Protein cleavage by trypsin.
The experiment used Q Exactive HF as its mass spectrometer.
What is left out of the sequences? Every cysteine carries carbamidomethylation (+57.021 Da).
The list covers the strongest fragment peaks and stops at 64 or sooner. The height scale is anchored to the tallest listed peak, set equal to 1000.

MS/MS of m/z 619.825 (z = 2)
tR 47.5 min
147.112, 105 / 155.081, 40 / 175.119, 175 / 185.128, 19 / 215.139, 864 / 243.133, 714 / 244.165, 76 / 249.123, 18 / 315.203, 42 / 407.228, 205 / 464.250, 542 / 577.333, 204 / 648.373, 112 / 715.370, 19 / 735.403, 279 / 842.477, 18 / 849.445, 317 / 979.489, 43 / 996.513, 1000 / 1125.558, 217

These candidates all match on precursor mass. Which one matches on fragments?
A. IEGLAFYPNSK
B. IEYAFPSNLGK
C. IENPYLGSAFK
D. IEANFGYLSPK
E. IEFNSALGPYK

Best fit: E

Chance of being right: 0.99
Matched peaks:
* 147.112 = y1
* 407.228 = y3
* 464.250 = y4
* 577.333 = y5
* 648.373 = y6
* 735.403 = y7
* 849.445 = y8
* 996.513 = y9
* 1125.558 = y10
* 243.133 = b2
* 979.489 = y9-NH3
* 215.139 = a2
* 155.081 = internal GP
* 185.128 = internal AL